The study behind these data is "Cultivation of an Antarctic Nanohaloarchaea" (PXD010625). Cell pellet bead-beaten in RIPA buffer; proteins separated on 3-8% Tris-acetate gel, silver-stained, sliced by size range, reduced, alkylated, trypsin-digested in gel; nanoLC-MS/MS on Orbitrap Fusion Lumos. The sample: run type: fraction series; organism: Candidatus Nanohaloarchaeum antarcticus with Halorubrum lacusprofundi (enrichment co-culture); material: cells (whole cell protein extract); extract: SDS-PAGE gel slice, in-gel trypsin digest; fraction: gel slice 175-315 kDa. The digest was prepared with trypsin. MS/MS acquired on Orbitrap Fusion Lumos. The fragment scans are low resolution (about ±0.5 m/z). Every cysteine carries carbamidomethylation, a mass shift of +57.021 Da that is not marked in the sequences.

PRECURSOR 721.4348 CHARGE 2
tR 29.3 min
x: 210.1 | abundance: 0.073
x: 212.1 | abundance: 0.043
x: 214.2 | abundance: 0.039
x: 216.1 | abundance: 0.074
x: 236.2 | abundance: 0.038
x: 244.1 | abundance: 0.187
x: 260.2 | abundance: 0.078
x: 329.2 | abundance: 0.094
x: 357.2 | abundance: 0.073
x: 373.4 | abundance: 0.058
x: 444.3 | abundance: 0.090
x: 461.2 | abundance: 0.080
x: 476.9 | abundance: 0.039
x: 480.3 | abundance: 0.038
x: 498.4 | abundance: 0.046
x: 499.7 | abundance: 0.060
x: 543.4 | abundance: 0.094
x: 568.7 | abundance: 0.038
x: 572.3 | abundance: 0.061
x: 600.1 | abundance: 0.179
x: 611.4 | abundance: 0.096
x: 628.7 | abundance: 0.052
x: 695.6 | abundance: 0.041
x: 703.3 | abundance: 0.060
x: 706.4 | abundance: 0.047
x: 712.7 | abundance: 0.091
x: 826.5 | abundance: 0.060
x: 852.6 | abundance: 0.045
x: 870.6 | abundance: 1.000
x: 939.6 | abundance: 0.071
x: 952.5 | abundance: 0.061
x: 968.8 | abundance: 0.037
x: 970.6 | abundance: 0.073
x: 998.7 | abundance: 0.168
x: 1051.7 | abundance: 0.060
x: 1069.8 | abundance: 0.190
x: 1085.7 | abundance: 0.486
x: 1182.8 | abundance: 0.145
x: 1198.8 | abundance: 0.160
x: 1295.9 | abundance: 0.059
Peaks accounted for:
260.2: y(2) +LK
373.4: y(3) +L
870.6: y(8)
998.7: y(9) +K
1085.7: y(10) +S
543.4: y(10)++
1198.8: y(11) +I
600.1: y(11)++
244.1: b(3) +SGV
357.2: b(4) +I
444.3: b(5) +S
572.3: b(6) +K
970.6: b(10)
1069.8: b(11) +V
1182.8: b(12) +L
1295.9: b(13) +L
952.5: b(10)-H2O
1051.7: b(11)-H2O
216.1: a(3)
329.2: a(4)
712.7: precursor-H2O++
Interpretation: SGVISKPAETVLLK, 99%
Modifications: none
Mass error: -0.1 ppm
Share of listed intensity explained: 78%
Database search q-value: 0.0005